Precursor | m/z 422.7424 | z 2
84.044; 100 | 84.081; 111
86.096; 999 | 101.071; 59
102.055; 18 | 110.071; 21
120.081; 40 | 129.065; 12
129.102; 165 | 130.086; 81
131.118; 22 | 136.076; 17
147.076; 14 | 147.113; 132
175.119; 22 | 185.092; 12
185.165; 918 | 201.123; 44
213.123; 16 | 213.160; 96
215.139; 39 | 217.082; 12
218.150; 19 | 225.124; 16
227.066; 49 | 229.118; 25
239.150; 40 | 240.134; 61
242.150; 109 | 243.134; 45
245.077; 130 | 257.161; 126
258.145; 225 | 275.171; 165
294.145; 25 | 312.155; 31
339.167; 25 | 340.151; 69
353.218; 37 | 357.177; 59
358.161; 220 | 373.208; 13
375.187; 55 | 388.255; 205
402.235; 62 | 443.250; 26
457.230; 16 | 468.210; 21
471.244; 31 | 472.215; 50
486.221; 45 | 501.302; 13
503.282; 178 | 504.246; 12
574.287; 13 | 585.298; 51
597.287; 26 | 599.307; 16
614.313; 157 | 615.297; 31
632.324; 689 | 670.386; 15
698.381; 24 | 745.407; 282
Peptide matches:
1. VIEDLQK (near certain, 99%)
Elemental formula: C37H65N9O13
Intensity explained: 88%
Bond coverage: 6 of 6
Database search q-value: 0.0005
From protein: Uncharacterized protein (KIW84_071551, A0A9D4ZTV3)
Organism: Pisum sativum
Neutral mass: 843.470 Da
Order taken from the database: none
Annotation: 86.096: imm L/I | 185.165: a2+ | 632.324: y5+ | 745.407: y6+ | 258.145: y2-NH3+ | 358.161: IED internal | 388.255: y3+ | 503.282: y4+ | 275.171: y2+ | 129.102: y1-H2O+ | 614.313: y5-H2O+ | 147.113: y1+ | 245.077: ED internal | 257.161: y2-H2O+ | 84.081: imm K-NH3 | 242.150: LQ internal | 84.044: imm E-H2O | 213.160: b2+ | 130.086: y1-NH3+ | 340.151: IED-H2O internal | 357.177: DLQ internal | 101.071: imm Q | 227.066: ED-H2O internal | 486.221: EDLQ internal | 243.134: IE internal | 201.123: DL-CO internal | 215.139: IE-CO internal | 471.244: IEDL internal | 615.297: y5-NH3+ | 229.118: DL internal | 102.055: imm E | 225.124: IE-H2O internal | 457.230: b4+ | 373.208: y6++ | 217.082: ED-CO internal

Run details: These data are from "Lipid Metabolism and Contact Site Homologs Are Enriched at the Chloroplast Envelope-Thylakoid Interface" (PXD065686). The specimen is from Lathyrus oleraceus. Sample details: material: chloroplast membrane fraction; extract: sucrose gradient membrane fraction, in-gel tryptic digest. Proteins were digested with trypsin. These spectra were measured on Orbitrap Eclipse.